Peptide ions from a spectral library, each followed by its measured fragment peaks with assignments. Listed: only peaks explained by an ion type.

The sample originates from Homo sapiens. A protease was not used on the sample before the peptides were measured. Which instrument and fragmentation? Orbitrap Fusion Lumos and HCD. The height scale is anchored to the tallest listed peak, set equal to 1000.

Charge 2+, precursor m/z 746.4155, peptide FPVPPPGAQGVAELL
948.493	1000 "b(10)"
1247.641	824 "b(13)"
1047.561	542 "b(11)"
245.186	490 "y(2)"
201.087	386 "int(AE)"
1118.603	290 "b(12)"
891.473	197 "b(9)"
245.129	190 "b(2)"
763.414	182 "b(8)"
132.102	149 "y(1)"
1148.627	136 "y(12)"
344.196	115 "b(3)"
197.128	84 "int(PV)"
548.285	74 "int(PPPGAQ)"
217.133	66 "a(2)"
1019.561	65 "a(11)"
215.139	65 "int(EL-CO)"
243.134	58 "int(EL)"
How sure: secure, 98%

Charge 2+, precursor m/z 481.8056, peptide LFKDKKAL
702.451	1000 "y(6)"
425.263	844 "y(7)(2+)"
233.165	765 "a(2)"
351.729	433 "y(6)(2+)"
849.520	428 "y(7)"
574.356	325 "y(5)"
416.259	320 "b(7)(2+)"
120.081	306 "imm. F"
203.139	189 "y(2)"
372.224	176 "b(3)-NH3"
500.319	158 "int(KDKK)"
504.282	152 "b(4)"
459.330	149 "y(4)"
132.102	147 "y(1)"
331.233	128 "y(3)"
261.160	126 "b(2)"
244.129	123 "b(4)-NH3(2+)"
380.740	114 "b(6)(2+)"
343.216	114 "y(6)-NH3(2+)"
760.475	109 "b(6)"
407.252	99 "b(7)-H2O(2+)"
How sure: secure, 99%

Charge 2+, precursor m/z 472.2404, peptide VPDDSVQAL
132.102	1000 "y(1)"
514.215	559 "b(5)"
203.139	526 "y(2)"
613.283	429 "b(6)"
741.342	420 "b(7)"
496.204	353 "b(5)-H2O"
328.114	328 "int(PDD)"
595.273	301 "b(6)-H2O"
642.274	269 "int(PDDSVQ)"
415.147	167 "int(PDDS)"
486.219	154 "a(5)"
585.291	154 "a(6)"
812.380	112 "b(8)"
795.351	106 "b(8)-NH3"
427.183	76 "b(4)"
How sure: secure, 98%